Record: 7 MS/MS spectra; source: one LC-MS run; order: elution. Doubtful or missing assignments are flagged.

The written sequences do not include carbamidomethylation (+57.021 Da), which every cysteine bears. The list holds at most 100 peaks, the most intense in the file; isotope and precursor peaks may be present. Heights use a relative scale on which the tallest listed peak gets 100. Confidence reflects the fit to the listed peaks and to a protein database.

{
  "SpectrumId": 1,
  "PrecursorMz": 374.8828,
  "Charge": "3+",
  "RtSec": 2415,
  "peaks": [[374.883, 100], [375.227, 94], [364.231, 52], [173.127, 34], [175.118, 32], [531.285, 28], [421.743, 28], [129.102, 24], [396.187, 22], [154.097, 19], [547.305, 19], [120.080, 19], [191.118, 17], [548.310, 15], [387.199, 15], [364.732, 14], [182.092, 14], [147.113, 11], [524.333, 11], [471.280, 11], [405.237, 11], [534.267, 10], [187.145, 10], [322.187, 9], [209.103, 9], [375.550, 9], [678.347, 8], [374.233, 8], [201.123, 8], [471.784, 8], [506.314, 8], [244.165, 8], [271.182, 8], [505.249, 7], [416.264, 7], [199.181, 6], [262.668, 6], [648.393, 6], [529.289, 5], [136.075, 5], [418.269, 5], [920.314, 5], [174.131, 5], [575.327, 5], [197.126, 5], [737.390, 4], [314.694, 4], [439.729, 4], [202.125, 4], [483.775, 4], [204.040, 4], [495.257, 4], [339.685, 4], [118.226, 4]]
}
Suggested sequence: unassigned

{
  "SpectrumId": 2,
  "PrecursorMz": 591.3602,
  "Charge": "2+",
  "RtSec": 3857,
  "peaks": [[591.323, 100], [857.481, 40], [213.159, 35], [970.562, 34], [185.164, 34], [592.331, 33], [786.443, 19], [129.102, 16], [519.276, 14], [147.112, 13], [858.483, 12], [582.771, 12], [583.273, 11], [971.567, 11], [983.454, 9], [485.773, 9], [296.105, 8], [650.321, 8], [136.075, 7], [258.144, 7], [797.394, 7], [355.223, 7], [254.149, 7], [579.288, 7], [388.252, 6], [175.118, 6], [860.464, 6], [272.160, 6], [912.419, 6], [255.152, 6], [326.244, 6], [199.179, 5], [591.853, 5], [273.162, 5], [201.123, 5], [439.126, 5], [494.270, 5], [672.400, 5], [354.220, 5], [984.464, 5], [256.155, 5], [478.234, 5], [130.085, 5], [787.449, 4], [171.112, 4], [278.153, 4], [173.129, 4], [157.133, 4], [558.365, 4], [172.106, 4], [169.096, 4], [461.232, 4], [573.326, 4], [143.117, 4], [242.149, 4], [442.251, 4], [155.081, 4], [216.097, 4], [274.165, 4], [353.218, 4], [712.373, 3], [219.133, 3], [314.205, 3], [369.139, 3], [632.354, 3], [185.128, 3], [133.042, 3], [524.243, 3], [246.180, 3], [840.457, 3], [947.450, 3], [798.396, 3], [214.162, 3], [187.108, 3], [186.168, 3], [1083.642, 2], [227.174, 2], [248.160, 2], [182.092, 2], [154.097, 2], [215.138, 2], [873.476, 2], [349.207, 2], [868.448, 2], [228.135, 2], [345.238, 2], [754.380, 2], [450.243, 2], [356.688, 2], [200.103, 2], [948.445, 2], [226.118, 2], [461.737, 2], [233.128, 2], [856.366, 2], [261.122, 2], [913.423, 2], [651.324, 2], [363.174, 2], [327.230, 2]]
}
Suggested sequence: none found

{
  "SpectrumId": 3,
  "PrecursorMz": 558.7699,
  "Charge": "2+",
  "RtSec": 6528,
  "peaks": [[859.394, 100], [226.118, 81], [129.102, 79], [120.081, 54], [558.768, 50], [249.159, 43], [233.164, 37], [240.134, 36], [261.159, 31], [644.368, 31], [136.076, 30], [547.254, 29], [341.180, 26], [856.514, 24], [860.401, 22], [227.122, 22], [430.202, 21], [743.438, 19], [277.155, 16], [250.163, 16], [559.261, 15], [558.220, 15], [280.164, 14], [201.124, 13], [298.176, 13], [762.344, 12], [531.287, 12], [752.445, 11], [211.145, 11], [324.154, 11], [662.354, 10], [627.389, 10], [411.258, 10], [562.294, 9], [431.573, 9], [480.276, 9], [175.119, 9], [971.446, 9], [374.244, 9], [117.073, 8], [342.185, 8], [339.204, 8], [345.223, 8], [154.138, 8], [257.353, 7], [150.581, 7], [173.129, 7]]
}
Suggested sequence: none found

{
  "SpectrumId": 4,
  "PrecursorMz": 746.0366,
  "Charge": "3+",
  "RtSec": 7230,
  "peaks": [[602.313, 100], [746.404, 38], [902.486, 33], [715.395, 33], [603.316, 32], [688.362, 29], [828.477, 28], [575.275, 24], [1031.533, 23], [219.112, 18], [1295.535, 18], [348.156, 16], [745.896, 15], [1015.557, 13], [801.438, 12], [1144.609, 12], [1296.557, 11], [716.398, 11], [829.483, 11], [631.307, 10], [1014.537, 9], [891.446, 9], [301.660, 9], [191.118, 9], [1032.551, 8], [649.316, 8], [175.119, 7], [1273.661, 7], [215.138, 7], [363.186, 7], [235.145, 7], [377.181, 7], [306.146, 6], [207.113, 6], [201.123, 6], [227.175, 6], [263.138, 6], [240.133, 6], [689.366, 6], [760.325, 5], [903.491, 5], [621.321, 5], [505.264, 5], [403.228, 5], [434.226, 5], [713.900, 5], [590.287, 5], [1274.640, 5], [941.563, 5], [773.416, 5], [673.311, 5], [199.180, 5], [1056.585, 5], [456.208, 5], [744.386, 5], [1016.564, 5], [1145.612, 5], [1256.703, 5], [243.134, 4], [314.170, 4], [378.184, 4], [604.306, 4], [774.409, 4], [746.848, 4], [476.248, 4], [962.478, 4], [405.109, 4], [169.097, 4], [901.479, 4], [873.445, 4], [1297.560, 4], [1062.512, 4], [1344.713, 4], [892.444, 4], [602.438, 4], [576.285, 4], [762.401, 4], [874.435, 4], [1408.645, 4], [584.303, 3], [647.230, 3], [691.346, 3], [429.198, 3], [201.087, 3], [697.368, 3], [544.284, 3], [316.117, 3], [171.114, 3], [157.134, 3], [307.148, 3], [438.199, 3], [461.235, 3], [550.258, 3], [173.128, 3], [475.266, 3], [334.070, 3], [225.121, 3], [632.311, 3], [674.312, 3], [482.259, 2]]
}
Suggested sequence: unidentified
A peptide near this m/z would explain some peaks: FAELETILGDIDR, charge 2, m/z 746.38; its peaks: 175.119 = y1; 219.112 = b2; 348.156 = b3; 403.228 = y3; 575.275 = y5; 688.362 = y6; 1031.533 = y9; 1273.661 = y11

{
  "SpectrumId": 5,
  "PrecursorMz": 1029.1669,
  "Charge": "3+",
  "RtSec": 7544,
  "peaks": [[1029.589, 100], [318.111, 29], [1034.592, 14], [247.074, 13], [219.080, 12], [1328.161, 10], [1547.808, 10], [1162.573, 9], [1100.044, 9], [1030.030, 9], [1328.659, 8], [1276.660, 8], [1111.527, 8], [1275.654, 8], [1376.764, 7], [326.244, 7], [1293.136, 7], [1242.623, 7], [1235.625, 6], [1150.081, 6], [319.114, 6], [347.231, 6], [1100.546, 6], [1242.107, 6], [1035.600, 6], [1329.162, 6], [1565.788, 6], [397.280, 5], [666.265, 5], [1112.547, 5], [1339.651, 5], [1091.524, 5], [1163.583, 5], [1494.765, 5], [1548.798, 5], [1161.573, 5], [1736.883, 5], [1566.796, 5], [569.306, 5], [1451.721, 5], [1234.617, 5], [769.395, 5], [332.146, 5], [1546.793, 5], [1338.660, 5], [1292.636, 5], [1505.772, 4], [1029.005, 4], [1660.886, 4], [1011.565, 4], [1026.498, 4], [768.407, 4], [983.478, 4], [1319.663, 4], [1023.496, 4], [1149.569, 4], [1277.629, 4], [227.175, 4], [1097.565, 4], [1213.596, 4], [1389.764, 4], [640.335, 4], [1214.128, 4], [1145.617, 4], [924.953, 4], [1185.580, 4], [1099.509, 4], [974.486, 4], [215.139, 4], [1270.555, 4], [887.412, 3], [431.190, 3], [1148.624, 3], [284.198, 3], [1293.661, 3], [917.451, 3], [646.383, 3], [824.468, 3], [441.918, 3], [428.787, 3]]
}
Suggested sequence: no confident match

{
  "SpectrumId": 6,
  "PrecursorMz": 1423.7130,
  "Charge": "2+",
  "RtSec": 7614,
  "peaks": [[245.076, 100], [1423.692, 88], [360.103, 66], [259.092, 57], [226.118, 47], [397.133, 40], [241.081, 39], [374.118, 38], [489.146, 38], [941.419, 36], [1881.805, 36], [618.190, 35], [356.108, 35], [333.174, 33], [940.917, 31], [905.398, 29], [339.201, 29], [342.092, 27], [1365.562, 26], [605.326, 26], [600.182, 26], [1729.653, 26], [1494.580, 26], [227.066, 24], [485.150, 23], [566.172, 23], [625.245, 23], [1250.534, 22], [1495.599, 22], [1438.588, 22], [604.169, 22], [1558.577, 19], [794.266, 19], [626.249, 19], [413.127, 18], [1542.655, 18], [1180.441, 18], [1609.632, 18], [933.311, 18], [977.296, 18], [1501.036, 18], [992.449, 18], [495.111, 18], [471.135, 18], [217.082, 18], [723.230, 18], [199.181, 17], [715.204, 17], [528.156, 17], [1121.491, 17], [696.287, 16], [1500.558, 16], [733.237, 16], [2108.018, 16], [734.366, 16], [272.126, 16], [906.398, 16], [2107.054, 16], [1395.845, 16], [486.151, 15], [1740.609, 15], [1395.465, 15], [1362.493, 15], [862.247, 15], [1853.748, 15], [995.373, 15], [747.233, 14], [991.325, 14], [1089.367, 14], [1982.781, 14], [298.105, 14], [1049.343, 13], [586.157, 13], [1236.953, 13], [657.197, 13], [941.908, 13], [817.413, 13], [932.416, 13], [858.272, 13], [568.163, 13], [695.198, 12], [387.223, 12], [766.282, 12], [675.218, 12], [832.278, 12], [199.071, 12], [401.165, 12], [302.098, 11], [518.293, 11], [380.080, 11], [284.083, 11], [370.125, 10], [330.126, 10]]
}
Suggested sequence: no confident match

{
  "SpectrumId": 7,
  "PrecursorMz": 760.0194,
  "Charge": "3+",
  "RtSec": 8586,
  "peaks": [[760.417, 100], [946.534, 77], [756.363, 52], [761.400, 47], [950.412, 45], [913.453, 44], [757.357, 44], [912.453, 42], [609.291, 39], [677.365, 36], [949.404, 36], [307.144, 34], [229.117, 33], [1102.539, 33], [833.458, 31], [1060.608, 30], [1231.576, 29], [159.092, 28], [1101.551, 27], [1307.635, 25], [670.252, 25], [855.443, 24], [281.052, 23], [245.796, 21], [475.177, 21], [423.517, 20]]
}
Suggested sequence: unassigned

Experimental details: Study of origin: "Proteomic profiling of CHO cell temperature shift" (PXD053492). Sample source (organism): Cricetulus griseus. Experimental condition: strain: CHO-K1 (monoclonal antibody producing); material: cells; medium: SFM-II; treatment: temperature shift to 31 °C. Proteolysis was carried out with trypsin. The measurements used Orbitrap Eclipse as the mass spectrometer and HCD for fragmentation.